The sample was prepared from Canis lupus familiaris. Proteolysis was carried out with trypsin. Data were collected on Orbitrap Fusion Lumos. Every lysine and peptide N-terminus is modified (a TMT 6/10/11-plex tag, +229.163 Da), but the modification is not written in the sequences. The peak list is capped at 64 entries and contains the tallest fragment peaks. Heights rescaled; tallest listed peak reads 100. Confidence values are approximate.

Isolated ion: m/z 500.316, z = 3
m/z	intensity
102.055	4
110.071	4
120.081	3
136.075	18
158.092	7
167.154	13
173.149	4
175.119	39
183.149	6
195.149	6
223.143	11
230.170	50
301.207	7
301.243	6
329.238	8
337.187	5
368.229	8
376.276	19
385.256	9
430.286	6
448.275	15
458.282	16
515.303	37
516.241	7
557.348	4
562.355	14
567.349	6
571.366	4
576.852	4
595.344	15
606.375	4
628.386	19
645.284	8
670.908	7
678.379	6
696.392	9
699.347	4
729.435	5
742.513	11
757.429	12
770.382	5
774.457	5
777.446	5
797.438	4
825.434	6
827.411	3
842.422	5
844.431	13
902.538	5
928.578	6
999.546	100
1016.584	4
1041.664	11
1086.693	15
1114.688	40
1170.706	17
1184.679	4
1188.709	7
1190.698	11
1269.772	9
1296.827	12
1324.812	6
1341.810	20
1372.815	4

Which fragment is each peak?
imm(E) = 102.055; y1-NH3 = 158.092; y1 = 175.119; tag ion = 230.170; a1 = 301.243; b1 = 329.238; y3-NH3 = 368.229; y3 = 385.256; a2 = 430.286; b2 = 458.282; b3 = 571.366; y8-H2O++ = 576.852; b7++ = 606.375; b4 = 628.386; a5 = 729.435; y4 = 742.513; b5 = 757.429; y6 = 928.578; y7 = 1041.664; a6 = 1086.693; b6 = 1114.688; y8 = 1170.706

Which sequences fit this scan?
VELGEKPLR
How sure: confident, 99%

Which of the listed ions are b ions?
b1, b2, b3, b4, b5, b6 and b7.

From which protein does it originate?
Extended synaptotagmin-1 (A0A8C0NRB9), residues 286 to 294 (shared; other genes: 2).